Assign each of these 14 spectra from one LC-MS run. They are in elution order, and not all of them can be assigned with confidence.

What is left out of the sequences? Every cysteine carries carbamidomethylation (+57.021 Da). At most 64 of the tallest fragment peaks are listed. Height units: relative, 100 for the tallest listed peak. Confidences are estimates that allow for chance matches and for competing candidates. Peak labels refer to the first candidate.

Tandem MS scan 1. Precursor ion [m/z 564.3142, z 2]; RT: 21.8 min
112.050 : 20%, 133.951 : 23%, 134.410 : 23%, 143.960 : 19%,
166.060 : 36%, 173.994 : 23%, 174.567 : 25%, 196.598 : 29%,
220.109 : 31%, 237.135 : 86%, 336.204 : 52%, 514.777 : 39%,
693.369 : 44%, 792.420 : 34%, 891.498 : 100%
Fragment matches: 693.37 is y6, 792.42 is y7, 891.50 is y8, 514.78 is y9^2, 237.14 is b2, 336.20 is b3
Sequence: VHVVSPSQFK (prob. 90%)
Modifications: none; Elemental formula: C52H82N14O14; Share of listed intensity explained: 61%; Neutral mass: 1126.614 Da

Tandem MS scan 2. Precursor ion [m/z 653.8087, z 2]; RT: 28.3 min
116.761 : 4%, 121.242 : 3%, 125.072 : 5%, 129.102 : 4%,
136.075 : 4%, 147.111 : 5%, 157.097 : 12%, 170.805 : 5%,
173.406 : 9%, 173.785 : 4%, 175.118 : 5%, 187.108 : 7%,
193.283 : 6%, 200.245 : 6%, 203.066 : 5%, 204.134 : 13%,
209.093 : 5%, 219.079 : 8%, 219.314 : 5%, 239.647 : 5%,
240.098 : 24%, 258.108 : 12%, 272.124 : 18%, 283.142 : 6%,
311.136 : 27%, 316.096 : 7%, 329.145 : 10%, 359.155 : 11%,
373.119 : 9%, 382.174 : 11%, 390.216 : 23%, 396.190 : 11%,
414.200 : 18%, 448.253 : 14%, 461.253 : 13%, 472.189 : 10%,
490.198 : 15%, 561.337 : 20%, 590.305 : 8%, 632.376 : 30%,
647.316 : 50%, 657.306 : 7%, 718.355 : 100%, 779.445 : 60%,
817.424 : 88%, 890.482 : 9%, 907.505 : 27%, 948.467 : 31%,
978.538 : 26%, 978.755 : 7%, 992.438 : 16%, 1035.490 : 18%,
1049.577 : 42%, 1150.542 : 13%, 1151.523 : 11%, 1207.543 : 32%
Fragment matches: 147.11 is y1, 204.13 is y2, 390.22 is y3, 461.25 is y4, 647.32 is y6, 718.36 is y7, 817.42 is y8, 948.47 is y9, 1035.49 is y10, 1150.54 is y11, 1207.54 is y12, 157.10 is b2, 272.12 is b3, 359.16 is b4, 490.20 is b5, 187.11 is y2-17, 472.19 is b5-18, 129.10 is a2, 203.07 is internal DS, 219.08 is internal SM, 258.11 is internal AGQ[Deamidated], 329.15 is internal AGQ[Deamidated]A
Sequence: VGDSMVAGQ[Deamidated]AWGK (prob. 98%)
Modifications: deamidation on Q9; Elemental formula: C56H87N15O19S; Share of listed intensity explained: 52%; Neutral mass: 1305.603 Da

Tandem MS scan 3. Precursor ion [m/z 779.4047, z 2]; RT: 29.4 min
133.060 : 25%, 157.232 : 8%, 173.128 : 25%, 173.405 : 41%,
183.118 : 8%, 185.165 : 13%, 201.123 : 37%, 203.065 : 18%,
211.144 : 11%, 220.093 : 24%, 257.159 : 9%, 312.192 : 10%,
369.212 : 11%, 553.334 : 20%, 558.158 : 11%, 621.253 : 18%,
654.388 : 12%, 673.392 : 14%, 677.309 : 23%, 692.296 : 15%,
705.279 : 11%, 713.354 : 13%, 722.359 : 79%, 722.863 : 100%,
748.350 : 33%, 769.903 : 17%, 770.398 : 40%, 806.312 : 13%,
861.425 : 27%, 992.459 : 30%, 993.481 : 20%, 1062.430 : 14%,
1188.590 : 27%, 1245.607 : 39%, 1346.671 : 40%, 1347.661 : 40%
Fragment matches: 677.31 is y6, 748.35 is y7, 861.43 is y8, 992.46 is y9, 1188.59 is y11, 1245.61 is y12, 1346.67 is y13, 722.36 is y14^2, 211.14 is b2, 312.19 is b3, 369.21 is b4, 257.16 is y2-18, 713.35 is y14-18^2, 769.90 is precursor-18^2, 770.40 is precursor-17^2, 722.86 is y14^2+i
Sequence: LPTGPVMIAGSEEQK via the M+1 peak (prob. 99%)
Modifications: none; Elemental formula: C67H113N17O23S; Share of listed intensity explained: 57%; Neutral mass: 1556.795 Da (M+1 peak)

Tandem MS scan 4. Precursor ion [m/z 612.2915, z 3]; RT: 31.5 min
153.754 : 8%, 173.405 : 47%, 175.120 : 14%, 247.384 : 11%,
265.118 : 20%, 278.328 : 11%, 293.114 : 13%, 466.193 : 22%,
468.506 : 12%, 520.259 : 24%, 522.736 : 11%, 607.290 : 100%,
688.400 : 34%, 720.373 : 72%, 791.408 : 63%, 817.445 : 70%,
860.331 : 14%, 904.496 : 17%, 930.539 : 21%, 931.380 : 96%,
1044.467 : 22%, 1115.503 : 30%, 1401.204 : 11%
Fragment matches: 175.12 is y1, 520.26 is y4, 607.29 is y5, 720.37 is y6, 791.41 is y7, 904.50 is y8, 931.38 is b9, 466.19 is b9^2, 1044.47 is b10, 522.74 is b10^2, 1115.50 is b11
Sequence: ADREN[Deamidated]SEGAIALSMVDR (prob. 80%) / anything else (prob. 20%)
Neutral mass: 1833.853 Da

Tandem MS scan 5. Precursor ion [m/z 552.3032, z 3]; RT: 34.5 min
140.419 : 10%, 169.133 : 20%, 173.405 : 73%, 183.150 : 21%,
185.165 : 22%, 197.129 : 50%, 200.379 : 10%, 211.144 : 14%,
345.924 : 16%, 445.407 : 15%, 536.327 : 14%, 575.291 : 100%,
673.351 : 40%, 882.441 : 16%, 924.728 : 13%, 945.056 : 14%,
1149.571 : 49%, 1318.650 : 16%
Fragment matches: 1149.57 is y11, 575.29 is y11^2, 673.35 is y13^2, 197.13 is b2, 169.13 is a2, 183.15 is internal PI-28, 211.14 is internal PI
Sequence: VPIPVPVAYHSFGGSK (prob. 60%) / anything else (prob. 40%)
Neutral mass: 1653.888 Da

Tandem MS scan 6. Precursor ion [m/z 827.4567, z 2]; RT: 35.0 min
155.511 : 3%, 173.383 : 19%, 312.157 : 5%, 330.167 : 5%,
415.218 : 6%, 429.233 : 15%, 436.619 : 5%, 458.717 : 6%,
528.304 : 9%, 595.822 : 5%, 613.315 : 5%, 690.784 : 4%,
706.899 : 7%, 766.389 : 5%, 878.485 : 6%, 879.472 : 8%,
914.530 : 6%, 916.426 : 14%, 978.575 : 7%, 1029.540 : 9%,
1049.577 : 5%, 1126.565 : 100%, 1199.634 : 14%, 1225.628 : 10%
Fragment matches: -
Sequence: no reliable match
Neutral mass: 1652.899 Da

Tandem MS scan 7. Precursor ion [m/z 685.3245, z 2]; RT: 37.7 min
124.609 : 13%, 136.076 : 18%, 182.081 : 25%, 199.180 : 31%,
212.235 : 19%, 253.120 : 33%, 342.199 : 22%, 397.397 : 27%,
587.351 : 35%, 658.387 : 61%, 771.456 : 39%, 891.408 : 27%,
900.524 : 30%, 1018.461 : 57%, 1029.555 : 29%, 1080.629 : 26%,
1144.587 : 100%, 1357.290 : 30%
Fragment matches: 182.08 is y1, 253.12 is y2, 1018.46 is b8, 136.08 is imm Y
Sequence: VPYQSWEQVAY (prob. 85%) / anything else (prob. 15%)
Modifications: none; Elemental formula: C65H88N14O19; Share of listed intensity explained: 21%; Neutral mass: 1368.634 Da

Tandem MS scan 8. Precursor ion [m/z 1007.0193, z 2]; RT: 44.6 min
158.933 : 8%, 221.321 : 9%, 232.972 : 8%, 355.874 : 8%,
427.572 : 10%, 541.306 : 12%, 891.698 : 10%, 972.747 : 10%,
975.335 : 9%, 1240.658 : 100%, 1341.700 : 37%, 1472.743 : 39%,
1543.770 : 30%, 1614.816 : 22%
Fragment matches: 1240.66 is y11, 1341.70 is y12, 1472.74 is y13, 1543.77 is y14, 1614.82 is y15, 541.31 is b6
Sequence: GEVLAAMTPLN[Deamidated]ELEANIAR (prob. 45%) / GEVLAAMTPLNELEAN[Deamidated]IAR (prob. 40%) / anything else (prob. 15%)
Neutral mass: 2012.024 Da

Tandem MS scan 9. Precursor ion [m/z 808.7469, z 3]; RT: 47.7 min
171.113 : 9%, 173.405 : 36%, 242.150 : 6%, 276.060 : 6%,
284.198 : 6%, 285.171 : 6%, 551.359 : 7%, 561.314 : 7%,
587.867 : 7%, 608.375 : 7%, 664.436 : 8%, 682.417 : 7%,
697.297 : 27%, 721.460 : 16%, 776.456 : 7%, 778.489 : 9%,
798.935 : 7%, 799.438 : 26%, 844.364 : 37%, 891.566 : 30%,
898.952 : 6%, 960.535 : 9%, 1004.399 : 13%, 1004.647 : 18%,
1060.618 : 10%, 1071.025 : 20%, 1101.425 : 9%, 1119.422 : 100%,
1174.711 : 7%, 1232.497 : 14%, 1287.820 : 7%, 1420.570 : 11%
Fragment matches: 697.30 is y6, 844.36 is y7, 1004.40 is y8, 1119.42 is y9, 1232.50 is y10, 1420.57 is y12, 1071.03 is y20^2, 171.11 is b2, 284.20 is b3, 551.36 is b6, 664.44 is b7, 721.46 is b8, 778.49 is b9, 891.57 is b10, 1004.65 is b11, 1101.43 is y9-18, 1174.71 is b13-18, 1287.82 is b14-18
Sequence: VALPLGLGGLISTIN[Deamidated]CFSSTSCR (prob. 99%)
Modifications: deamidation on N15; Elemental formula: C104H174N28O34S2; Share of listed intensity explained: 70%; Neutral mass: 2423.219 Da

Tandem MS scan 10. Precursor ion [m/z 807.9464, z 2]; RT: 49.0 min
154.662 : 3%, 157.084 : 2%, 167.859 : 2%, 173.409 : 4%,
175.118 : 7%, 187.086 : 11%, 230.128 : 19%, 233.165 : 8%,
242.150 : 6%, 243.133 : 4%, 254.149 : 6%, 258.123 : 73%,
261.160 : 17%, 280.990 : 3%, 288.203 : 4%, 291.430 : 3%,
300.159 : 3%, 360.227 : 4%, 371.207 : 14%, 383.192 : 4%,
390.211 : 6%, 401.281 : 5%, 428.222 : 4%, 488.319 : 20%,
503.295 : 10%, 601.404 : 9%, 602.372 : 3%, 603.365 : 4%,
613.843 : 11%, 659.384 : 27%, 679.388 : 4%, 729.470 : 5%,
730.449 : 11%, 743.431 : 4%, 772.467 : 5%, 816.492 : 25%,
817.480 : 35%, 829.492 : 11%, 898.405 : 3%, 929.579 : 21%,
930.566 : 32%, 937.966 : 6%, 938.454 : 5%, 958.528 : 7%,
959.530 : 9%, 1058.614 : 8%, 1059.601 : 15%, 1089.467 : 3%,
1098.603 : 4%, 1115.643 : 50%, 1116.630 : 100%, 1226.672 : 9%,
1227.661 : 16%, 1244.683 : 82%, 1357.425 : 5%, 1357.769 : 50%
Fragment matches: 175.12 is y1, 288.20 is y2, 401.28 is y3, 488.32 is y4, 601.40 is y5, 730.45 is y6, 817.48 is y7, 930.57 is y8, 1059.60 is y9, 1116.63 is y10, 1244.68 is y11, 1357.77 is y12, 679.39 is y12^2, 258.12 is b2, 371.21 is b3, 1098.60 is y10-18, 1226.67 is y11-18, 1227.66 is y11-17, 613.84 is y11-18^2, 230.13 is a2, 242.15 is internal LQ, 243.13 is internal EL
Sequence: AWLQGELSQ[Deamidated]ISLLR (prob. 75%) / AWLQ[Deamidated]GELSQISLLR (prob. 20%)
Neutral mass: 1613.878 Da

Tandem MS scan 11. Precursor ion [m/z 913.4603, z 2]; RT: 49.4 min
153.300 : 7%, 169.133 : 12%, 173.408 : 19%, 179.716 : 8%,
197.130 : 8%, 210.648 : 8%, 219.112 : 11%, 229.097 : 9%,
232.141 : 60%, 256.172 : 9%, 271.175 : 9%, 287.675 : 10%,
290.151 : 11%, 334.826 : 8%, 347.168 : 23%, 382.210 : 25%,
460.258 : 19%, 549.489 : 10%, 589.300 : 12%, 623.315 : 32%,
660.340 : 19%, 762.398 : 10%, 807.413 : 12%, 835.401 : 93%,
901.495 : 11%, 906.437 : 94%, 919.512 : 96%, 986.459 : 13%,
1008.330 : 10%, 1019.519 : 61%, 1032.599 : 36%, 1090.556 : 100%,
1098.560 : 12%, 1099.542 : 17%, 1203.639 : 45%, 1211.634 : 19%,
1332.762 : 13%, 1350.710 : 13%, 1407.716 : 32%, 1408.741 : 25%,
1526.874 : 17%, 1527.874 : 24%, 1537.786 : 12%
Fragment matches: 232.14 is y2, 347.17 is y3, 623.32 is y5, 835.40 is y7, 906.44 is y8, 1019.52 is y9, 1090.56 is y10, 1203.64 is y11, 1350.71 is y12, 219.11 is b2, 290.15 is b3, 807.41 is b8
Sequence: FAAQ[Deamidated]GFLALAPDLYN[Deamidated]GR (prob. 95%)
Modifications: deamidation on Q4 and deamidation on N15; Elemental formula: C85H124N20O25; Share of listed intensity explained: 51%; Neutral mass: 1824.906 Da

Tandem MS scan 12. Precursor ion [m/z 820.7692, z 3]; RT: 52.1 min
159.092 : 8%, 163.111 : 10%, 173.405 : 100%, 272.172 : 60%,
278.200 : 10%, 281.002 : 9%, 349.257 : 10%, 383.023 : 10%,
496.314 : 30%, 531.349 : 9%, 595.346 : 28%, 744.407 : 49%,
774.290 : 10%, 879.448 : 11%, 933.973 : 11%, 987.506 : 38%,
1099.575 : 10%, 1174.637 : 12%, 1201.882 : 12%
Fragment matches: 272.17 is y2, 744.41 is y6, 987.51 is y8, 595.35 is b6, 159.09 is imm W
Sequence: VVDPIAPATGGVDPALGWPLFDPR (prob. 60%) / anything else (prob. 40%)
Neutral mass: 2459.286 Da

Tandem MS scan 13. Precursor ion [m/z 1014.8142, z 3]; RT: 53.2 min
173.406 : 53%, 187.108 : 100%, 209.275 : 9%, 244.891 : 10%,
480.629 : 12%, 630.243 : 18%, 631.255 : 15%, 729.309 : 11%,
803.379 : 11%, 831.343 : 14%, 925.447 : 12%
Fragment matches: 187.11 is y2, 630.24 is b6, 729.31 is b7
Sequence: DVDGNEVTLSQLGLDQLVEAETDVDAEPA (prob. 60%) / anything else (prob. 40%)
Neutral mass: 3041.421 Da

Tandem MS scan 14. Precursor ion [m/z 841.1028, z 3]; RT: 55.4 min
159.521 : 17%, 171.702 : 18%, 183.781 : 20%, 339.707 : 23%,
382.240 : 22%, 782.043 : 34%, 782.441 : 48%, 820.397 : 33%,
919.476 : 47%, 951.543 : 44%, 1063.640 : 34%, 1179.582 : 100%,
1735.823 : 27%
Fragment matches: 820.40 is y7, 919.48 is y8, 1179.58 is y10, 1063.64 is b10
Sequence: TPPSLIILDLMM[Oxidation]PYVDGLTVCR via the M+1 peak (prob. 35%) / TPPSLIILDLM[Oxidation]MPYVDGLTVCR via the M+1 peak (prob. 20%) / anything else (prob. 45%)
Neutral mass: 2520.287 Da (M+1 peak)

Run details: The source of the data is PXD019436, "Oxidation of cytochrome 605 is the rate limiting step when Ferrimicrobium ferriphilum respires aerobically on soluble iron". Origin (species): Ferrimicrobium acidiphilum DSM 19497. Recorded for this sample: strain: DSM 19497; material: cells. Cleaved with trypsin. Mass spectrometer Orbitrap Fusion, fragmentation HCD.